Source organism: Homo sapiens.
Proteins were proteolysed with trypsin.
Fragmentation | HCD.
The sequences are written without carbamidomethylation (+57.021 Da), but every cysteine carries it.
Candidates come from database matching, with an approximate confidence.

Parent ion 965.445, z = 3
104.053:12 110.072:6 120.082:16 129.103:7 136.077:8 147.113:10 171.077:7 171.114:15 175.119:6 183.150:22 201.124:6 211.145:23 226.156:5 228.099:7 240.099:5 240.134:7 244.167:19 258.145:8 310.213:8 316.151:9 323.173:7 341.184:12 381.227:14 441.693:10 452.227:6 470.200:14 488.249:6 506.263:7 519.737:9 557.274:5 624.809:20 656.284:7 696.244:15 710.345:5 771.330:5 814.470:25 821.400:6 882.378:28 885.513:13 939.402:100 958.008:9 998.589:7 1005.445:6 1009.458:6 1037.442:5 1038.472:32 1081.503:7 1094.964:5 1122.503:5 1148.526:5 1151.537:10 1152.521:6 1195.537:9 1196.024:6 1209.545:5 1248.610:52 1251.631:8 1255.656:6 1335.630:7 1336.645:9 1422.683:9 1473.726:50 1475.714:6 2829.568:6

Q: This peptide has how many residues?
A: Residue count: 27.

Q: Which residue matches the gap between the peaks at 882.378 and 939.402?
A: Gap 57.024: glycine (G), residue mass 57.021.

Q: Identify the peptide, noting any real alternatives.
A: LGSTFSLDTSMSMNSSPLVGPECDHPK [confident]

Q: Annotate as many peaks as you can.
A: 147.113 (y1); 244.167 (y2); 381.227 (y3); 656.284 (y5); 882.378 (y7); 441.693 (y7^2); 939.402 (y8); 470.200 (y8^2); 1038.472 (y9); 519.737 (y9^2); 1248.610 (y11); 624.809 (y11^2); 1335.630 (y12); 1422.683 (y13); 1094.964 (y20^2); 171.114 (b2); 258.145 (b3); 506.263 (b5); 821.400 (b8); 129.103 (y1-H2O); 226.156 (y2-H2O); 240.134 (b3-H2O); 341.184 (b4-H2O); 488.249 (b5-H2O); 1122.503 (b11-H2O); 1209.545 (b12-H2O); 183.150 (int PL-CO); 201.124 (int SL); 211.145 (int PL); 310.213 (int PLV); 316.151 (int SLD); 104.053 (immonium M); 110.072 (immonium H); 120.082 (immonium F); 1336.645 (y12 13C)

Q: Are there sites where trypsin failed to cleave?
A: None were missed.

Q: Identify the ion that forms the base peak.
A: At m/z 939.402 the ion is y8, which denotes the last 8 residues (GPECDHPK), charge 1+.

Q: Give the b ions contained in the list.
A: b2, b3, b5 and b8.

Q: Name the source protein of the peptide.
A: E3 ubiquitin-protein ligase CBL (CBL, P22681), residues 637 to 663.